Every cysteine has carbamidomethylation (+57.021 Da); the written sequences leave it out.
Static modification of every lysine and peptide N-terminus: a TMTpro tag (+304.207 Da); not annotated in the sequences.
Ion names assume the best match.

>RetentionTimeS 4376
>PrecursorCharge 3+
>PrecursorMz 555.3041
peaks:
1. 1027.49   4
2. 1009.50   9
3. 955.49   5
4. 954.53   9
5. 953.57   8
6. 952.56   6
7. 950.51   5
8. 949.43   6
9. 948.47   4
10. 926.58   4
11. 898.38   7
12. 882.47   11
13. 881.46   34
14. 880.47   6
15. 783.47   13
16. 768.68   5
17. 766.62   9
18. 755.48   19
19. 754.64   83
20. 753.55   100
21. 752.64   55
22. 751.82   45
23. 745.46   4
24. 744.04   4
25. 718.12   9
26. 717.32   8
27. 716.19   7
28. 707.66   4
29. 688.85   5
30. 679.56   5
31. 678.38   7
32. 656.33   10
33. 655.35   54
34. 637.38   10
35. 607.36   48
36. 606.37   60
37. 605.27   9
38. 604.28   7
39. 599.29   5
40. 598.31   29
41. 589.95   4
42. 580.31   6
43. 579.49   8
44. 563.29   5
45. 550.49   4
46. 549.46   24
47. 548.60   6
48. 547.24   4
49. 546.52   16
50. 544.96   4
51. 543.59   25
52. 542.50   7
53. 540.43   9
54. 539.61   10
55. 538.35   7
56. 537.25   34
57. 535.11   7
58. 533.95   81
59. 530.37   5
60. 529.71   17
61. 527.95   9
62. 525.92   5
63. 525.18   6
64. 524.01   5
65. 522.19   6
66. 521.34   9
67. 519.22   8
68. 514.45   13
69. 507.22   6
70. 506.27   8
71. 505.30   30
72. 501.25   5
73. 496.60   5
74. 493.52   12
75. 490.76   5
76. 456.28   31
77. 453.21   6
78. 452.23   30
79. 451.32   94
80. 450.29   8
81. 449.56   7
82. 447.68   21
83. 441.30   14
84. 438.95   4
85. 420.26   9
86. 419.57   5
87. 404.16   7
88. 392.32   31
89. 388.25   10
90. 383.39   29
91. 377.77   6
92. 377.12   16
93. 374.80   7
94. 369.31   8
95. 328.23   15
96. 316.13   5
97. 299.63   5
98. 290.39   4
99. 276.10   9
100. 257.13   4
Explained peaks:
451.32 → y1
598.31 → y2
655.35 → y3
328.23 → y3++
783.47 → y4
456.28 → y5++
529.71 → y6++
579.49 → y7++
420.26 → b1
606.37 → b3
753.55 → b4
377.12 → b4++
881.46 → b5
441.30 → b5++
1009.50 → b6
505.30 → b6++
533.95 → b7++
637.38 → y3-H2O
392.32 → y4++ or a1
549.46 → precursor-H2O+++
452.23 → y1 iso1
599.29 → y2 iso1
656.33 → y3 iso1
882.47 → b5 iso1
ID: N(deam)SVFQQGM(ox)K 98%
Matched intensity: 48% | Bonds covered: 8 of 8 | Observed mass: 1662.890 Da | Residues the ladder does not order: none

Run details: The sample under study is from Rattus norvegicus. Sample conditions: strain: Sprague Dawley; material: supraoptic nucleus (neuronal cell bodies); group: treatments mixed within TMT plex: control and 48 h water deprivation; fraction: 12. The peptides result from digestion with trypsin. Spectra from Orbitrap Fusion Lumos, fragmentation method CID. Low-resolution MS/MS; allow 0.5 m/z on fragment masses.